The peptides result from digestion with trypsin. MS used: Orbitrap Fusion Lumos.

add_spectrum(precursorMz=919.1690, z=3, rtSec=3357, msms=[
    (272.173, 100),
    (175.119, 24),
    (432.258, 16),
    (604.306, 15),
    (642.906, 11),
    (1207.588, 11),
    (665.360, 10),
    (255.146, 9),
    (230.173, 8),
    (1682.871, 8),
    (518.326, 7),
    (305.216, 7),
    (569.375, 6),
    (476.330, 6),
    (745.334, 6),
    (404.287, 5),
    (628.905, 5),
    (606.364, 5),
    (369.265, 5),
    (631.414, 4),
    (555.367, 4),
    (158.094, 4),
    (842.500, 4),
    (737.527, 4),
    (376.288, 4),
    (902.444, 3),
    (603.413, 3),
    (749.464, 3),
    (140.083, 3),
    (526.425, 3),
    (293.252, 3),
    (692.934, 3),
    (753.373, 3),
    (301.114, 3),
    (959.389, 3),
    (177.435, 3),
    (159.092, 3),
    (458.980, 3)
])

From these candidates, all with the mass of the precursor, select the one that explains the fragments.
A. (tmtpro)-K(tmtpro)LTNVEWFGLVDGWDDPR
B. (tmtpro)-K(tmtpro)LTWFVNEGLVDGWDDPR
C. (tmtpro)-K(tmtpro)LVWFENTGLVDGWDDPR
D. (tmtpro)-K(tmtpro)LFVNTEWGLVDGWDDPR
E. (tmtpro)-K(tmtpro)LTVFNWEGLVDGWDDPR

Select B ((tmtpro)-K(tmtpro)LTWFVNEGLVDGWDDPR). The counts of b and y ions that match are 7 for A, 10 for B, 6 for C, 6 for D and 8 for E.

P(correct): 0.99
Fragment assignments:
158.094,y1-NH3
159.092,immonium W
175.119,y1
255.146,y2-NH3
272.173,y2
301.114,NEG internal
305.216,intact tag
369.265,b1²⁺
476.330,b3²⁺
569.375,b4²⁺
642.906,b5²⁺
737.527,b1
745.334,y6
749.464,b7²⁺
842.500,b9²⁺